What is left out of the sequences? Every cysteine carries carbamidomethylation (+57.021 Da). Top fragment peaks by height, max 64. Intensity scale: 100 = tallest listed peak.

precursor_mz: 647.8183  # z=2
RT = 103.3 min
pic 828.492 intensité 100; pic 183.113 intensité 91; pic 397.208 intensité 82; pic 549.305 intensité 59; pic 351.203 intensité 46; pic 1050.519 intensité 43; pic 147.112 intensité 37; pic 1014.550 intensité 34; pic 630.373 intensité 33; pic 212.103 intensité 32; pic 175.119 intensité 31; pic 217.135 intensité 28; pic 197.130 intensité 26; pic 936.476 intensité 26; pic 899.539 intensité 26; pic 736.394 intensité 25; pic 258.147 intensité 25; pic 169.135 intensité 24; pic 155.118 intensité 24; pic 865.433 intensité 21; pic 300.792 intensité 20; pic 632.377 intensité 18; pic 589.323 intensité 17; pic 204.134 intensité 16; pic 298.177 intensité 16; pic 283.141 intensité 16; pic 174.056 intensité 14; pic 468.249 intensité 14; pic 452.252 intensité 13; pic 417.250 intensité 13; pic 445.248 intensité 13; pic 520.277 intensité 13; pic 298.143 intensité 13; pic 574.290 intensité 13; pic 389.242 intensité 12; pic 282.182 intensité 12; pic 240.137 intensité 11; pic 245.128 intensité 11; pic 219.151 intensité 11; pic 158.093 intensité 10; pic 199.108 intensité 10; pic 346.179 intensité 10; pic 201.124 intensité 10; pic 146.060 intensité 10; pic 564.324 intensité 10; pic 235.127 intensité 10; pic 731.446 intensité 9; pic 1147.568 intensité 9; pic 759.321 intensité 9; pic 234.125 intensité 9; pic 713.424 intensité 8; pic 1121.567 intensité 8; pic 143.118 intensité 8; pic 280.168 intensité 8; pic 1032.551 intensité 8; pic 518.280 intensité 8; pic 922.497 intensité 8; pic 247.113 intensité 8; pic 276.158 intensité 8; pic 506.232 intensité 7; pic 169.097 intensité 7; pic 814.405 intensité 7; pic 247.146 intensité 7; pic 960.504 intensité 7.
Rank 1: FPNAEFAEIT(+27.99)K
Chance of being right: 90%
Modifications: formylation on T10
Formula: C60H87N13O19
Calculated monoisotopic mass: 1293.6241 Da
Mass error: -1.6 ppm
Bond coverage: 10 of 10
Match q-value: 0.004
Species: Rattus norvegicus
Neutral mass: 1293.622 Da
Peak labels:
147.112  y1+
217.135  a2+
245.128  b2+
258.147  y2-H2O+
276.158  y2+
283.141  int. PNA
389.242  y3+
518.280  y4+
574.290  y10++
589.323  y5+
736.394  y6+
865.433  y7+
936.476  y8+
1050.519  y9+
1147.568  y10+

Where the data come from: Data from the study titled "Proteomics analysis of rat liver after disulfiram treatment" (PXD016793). The biological source of the sample is Rattus norvegicus. The study asks how long-term dietary disulfiram changes the liver proteome in relation to its anti-obesity effects. Male Sprague-Dawley rats were fed standard diet alone or supplemented with a low or high dose of disulfiram for 12 weeks (8 per group). Livers were analysed by label-free proteomics. Recorded for this sample: strain: Sprague-Dawley; material: liver; treatment: none (standard diet alone); dose: 0 mg/kg body weight; medium: standard diet; time: 12 weeks. Protein cleavage by trypsin. How were the spectra acquired? On Q Exactive, using HCD.